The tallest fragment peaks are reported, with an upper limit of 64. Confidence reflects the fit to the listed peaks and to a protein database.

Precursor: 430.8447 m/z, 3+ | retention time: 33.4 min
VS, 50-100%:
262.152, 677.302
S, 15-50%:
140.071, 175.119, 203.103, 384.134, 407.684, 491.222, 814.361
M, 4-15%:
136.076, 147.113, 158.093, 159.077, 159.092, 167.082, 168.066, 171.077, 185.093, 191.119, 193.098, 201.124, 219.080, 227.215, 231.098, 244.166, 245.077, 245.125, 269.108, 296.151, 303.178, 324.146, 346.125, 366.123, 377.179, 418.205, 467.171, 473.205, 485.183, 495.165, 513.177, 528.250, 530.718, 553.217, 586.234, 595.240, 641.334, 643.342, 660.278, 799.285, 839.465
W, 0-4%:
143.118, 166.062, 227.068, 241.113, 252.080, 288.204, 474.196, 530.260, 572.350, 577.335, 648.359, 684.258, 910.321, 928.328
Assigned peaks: 262.152 is y2; 677.302 is y5; 203.103 is a2; 407.684 is y6^2+; 491.222 is y4; 814.361 is y6; 175.119 is y1; 384.134 is internal DMH; 159.092 is imm. W; 530.718 is y8^2+; 269.108 is internal MH; 553.217 is internal HWND; 586.234 is y9-18^2+; 231.098 is b2; 473.205 is y7^2+; 595.240 is y9^2+; 324.146 is internal HW; 158.093 is y1-17; 377.179 is y3; 245.077 is internal ED; 245.125 is y2-17; 513.177 is internal EDMH; 660.278 is y5-17; 346.125 is b3; 296.151 is internal HW-28; 474.196 is y4-17; 241.113 is internal MH-28; 227.068 is internal ED-18
Top hit: TEDMHWNDSR (99%)
Modifications: none; Monoisotopic mass: 1289.5095 Da; Precursor error: +2.1 ppm; Share of listed intensity explained: 67%; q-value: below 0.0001; Species: Danio rerio

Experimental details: The biological material was derived from Danio rerio. The protease here was trypsin. The peptide ions were fragmented by HCD.